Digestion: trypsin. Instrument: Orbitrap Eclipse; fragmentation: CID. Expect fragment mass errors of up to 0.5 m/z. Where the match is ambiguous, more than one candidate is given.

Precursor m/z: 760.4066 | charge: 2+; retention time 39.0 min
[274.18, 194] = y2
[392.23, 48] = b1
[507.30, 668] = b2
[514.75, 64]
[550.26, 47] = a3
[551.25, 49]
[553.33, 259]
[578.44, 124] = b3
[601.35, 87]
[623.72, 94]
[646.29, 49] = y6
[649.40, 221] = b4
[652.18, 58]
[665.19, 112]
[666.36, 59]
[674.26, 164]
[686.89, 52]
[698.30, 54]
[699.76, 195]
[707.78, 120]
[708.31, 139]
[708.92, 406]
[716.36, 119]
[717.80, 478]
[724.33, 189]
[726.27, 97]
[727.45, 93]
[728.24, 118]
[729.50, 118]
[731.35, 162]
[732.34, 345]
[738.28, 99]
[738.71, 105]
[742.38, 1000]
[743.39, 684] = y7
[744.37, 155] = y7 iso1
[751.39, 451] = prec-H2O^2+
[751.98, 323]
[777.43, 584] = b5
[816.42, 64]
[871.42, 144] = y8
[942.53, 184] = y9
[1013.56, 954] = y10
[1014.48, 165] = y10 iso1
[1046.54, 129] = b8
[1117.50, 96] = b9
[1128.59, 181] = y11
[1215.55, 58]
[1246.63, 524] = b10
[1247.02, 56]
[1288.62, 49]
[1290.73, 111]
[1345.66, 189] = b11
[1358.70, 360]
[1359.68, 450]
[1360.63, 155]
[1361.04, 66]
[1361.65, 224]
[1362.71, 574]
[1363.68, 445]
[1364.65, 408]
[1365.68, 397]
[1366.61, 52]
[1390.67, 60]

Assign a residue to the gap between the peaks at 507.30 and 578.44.
Peak-to-peak difference 71.14; matches alanine (A), residue mass 71.04.

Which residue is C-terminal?
R = arginine.

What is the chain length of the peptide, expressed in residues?
It has 12 residues.

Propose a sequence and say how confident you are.
(tmtpro)-SDAAQPTAAEVR
Match confidence: firm

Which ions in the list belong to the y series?
y2, y6, y7, y8, y9, y10 and y11.

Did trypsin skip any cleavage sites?
None.